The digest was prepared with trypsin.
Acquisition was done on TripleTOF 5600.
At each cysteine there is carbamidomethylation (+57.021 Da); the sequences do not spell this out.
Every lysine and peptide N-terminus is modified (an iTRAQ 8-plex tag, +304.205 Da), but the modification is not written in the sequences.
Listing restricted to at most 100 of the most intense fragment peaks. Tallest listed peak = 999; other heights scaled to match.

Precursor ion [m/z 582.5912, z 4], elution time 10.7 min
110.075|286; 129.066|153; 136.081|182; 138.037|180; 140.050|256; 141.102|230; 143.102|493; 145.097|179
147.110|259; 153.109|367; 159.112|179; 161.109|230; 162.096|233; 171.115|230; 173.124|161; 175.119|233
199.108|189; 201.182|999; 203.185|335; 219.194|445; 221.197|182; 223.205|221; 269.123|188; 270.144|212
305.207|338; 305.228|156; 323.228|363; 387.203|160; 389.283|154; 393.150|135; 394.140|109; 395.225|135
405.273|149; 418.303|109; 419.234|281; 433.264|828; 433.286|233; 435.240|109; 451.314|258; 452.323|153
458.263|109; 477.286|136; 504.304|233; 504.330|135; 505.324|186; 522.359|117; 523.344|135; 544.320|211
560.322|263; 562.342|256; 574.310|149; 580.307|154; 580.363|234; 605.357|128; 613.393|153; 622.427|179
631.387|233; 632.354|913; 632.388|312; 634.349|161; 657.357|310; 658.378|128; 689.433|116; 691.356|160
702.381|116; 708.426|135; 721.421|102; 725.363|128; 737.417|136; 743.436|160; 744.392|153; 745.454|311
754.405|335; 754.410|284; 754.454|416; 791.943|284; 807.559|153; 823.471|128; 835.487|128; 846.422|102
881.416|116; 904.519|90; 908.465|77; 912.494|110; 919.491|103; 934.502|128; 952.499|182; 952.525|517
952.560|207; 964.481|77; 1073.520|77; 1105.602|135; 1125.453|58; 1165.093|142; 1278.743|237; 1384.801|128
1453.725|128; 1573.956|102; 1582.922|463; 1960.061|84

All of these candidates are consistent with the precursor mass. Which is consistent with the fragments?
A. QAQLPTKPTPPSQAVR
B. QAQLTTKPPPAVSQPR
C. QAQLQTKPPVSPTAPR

QAQLPTKPTPPSQAVR, labeled A. b and y ions that find a matching peak: 12 for A, 8 for B and 5 for C.

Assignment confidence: 99%
Fragment annotation: {"175.119": "y1", "560.322": "y5", "657.357": "y6", "754.410": "y7", "952.525": "y9", "1384.801": "y10", "743.436": "y11 2+", "1582.922": "y12", "433.264": "b1", "504.304": "b2", "745.454": "b4", "1573.956": "b9", "419.234": "y8-H2O 2+", "934.502": "y9-H2O", "405.273": "a1", "580.307": "internal PPSQAV"}